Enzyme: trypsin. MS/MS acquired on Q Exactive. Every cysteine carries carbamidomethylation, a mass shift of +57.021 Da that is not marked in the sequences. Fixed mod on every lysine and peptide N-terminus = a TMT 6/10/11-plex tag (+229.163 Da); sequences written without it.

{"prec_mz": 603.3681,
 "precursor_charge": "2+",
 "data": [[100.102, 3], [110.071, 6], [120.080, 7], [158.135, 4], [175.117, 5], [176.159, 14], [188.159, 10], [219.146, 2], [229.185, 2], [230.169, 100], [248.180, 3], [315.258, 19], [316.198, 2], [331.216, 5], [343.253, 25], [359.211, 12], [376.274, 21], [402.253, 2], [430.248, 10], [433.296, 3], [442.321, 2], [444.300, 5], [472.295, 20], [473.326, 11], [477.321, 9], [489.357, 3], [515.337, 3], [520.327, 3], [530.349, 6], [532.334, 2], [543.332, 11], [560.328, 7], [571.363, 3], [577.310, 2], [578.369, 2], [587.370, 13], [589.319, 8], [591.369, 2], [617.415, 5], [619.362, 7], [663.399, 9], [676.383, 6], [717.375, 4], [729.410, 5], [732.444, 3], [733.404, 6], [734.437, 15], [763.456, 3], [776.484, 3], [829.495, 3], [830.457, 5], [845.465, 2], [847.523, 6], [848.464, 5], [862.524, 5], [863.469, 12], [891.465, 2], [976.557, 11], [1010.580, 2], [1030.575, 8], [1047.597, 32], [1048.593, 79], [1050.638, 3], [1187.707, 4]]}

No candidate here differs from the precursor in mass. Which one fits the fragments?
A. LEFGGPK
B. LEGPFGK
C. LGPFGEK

A = LEFGGPK. Matched b and y ions: 11 for A, 7 for B and 4 for C.

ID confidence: almost certain
Peaks accounted for: F immonium at 120.080, whole tag at 230.169, a1 at 315.258, b1 at 343.253, y5-NH3++ at 359.211, y1 at 376.274, a2 at 444.300, b2 at 472.295, y2 at 473.326, y3 at 530.349, y4 at 587.370, a3 at 591.369, b3 at 619.362, b4 at 676.383, b5 at 733.404, y5 at 734.437, b6 at 830.457, y6-H2O at 845.465